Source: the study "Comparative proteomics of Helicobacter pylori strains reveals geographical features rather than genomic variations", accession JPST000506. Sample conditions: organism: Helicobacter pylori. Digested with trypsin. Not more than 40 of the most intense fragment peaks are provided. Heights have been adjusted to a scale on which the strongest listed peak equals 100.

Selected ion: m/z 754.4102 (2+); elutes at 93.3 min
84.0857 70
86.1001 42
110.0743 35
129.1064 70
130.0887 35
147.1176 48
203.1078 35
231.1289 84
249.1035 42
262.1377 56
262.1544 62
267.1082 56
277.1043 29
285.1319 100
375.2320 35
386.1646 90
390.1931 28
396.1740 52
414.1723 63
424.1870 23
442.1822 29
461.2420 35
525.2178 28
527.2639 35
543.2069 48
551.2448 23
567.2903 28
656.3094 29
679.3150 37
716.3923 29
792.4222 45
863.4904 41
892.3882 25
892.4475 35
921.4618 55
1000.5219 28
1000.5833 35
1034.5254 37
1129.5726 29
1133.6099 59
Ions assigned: 130.0887 y1-NH3, 262.1377 y2, 527.2639 HFEL internal, 792.4222 b6, 863.4904 y7, 921.4618 b7, 1034.5254 b8, 1129.5726 y9, 1133.6099 b9
Best match: LKHEHFELVLDK
P(correct): 99%
Formula: C70H110N18O19; Precursor mass error: -9.0 ppm; Cleavages seen: 7 of 11; Precursor neutral mass: 1506.806 Da